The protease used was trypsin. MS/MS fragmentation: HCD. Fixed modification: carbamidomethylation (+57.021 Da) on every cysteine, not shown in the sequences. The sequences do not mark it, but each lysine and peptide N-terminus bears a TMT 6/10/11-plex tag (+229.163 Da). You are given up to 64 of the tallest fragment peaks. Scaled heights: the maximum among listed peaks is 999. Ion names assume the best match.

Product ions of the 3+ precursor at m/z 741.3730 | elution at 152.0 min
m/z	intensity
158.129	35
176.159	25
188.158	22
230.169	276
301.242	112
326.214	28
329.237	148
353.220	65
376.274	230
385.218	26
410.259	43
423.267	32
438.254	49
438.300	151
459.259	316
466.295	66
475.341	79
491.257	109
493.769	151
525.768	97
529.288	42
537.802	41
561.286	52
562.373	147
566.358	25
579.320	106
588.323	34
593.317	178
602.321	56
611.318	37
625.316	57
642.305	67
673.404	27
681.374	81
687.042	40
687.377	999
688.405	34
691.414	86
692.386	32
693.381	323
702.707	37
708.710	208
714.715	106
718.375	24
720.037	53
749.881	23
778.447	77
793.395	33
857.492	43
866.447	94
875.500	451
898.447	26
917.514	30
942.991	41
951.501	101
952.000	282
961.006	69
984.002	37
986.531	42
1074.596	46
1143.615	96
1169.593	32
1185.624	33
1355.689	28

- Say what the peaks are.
  875.500 (y6), 230.169 (whole tag), 376.274 (y1), 708.710 (p-H3PO4^3+), 438.300 (a2), 493.769 (y7-NH3^2+), 329.237 (b1), 562.373 (y3), 301.242 (a1), 491.257 (b6^2+), 525.768 (b7-H3PO4^2+), 1143.615 (y9-H3PO4), 691.414 (y4), 475.341 (y2), 778.447 (y5), 466.295 (b2), 625.316 (b9-H3PO4^2+), 720.037 (p-CH4SO^3+), 561.286 (b8-H3PO4^2+), 438.254 (y6^2+), 1074.596 (y8), 857.492 (y6-H2O), 986.531 (y7-NH3), 529.288 (y8-NH3^2+), 537.802 (y8^2+), 917.514 (b6-CH4SO), 1355.689 (y11-H3PO4), 673.404 (y4-H2O), 898.447 (y14-H3PO4^2+), 385.218 (b4^2+)

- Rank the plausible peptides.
  VHM[Oxidation]RPDS[Phospho]AQPSESVK (99%)

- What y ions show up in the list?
  y1, y2, y3, y4, y5, y6 and y8.

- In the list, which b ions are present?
  b1, b2, b4 and b6.